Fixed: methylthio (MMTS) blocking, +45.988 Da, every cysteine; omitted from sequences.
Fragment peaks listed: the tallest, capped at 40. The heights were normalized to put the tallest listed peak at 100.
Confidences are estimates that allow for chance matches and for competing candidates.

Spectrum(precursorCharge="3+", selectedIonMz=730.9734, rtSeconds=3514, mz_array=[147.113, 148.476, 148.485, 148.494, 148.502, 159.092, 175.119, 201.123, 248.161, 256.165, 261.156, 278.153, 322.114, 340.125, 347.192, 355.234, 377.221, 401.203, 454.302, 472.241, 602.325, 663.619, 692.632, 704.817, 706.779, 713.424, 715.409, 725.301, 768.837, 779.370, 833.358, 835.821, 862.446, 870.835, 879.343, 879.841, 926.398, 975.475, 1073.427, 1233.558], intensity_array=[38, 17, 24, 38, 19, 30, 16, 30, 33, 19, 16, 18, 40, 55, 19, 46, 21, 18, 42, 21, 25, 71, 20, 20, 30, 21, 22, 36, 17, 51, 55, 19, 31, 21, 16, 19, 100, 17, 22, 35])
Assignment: DSHWEENRNEN(+0.98)SGNSWTK
Estimated probability: 50%
Alternative assignments: DSHWEENRN(+0.98)ENSGNSWTK - 25%; DSHWEEN(+0.98)RNENSGNSWTK - 15%
The peaks do not settle the modification site.
Protein match: MKIAA3013 protein (Scaf11, Q6ZPE9)
Position in protein: 1096-1113
Taxon: Mus musculus
What each peak is (top candidate): 147.113 y1; 248.161 y2; 779.370 y7; 768.837 y13²⁺; 833.358 y14²⁺; 926.398 y15²⁺; 663.619 y16³⁺; 692.632 y17³⁺; 340.125 b3; 706.779 b11²⁺; 835.821 b14²⁺; 879.343 b15²⁺; 322.114 b3-H2O; 870.835 b15-NH3²⁺; 725.301 prec-NH3³⁺; 159.092 Imm-W; 879.841 b15²⁺ 13C

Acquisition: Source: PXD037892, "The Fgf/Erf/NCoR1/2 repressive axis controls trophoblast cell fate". Origin (species): Mus musculus. Sample details: strain: TSGFP trophoblast stem cell line; material: trophoblast stem cells; genotype: Tbl1x-3xFlag overexpression; treatment: PD0325901; dose: 3 µM; extract: anti-FLAG co-immunoprecipitation of nuclear extract, on-bead digest; method: Orbitrap Fusion Lumos. Enzyme: trypsin. Fragmentation used: HCD.